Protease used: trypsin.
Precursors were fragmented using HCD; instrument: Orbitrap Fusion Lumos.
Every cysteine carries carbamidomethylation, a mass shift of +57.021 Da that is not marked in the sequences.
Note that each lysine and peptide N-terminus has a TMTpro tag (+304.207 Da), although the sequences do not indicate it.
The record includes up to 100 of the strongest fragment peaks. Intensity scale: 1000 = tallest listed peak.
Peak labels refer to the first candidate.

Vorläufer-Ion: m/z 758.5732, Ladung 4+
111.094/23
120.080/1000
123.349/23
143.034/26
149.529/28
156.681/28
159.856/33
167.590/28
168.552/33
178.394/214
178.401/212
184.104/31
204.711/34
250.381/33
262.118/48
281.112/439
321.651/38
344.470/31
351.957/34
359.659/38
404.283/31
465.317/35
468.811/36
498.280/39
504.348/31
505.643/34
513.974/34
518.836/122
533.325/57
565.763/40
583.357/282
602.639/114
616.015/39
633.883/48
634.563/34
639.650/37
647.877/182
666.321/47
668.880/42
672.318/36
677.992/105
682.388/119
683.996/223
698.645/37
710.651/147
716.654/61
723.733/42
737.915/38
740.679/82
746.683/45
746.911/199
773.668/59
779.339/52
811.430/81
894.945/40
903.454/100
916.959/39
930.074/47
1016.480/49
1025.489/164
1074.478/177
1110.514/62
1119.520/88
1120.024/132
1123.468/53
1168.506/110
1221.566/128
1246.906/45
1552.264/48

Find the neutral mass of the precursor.
3030.264 Da. Working: subtract the proton mass 1.00728 from the m/z, then multiply by 4.

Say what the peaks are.
281.112 = y2 +FD; 404.283 = b1 +V; 533.325 = b2 +E; 518.836 = b4++ +AK; 583.357 = b5++ +E; 647.877 = b6++ +E; 1123.468 = b13++; 682.388 = b7-H3PO4++; 746.911 = b8-H3PO4++; 811.430 = b9-H3PO4++; 1074.478 = b13-H3PO4++; 1168.506 = b15-H3PO4++; 262.118 = internal GFG; 504.348 = internal AK; 120.080 = Imm-F

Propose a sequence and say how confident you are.
VEAKEES(+79.97)EES(+79.97)DEDMGFGLFD - 99%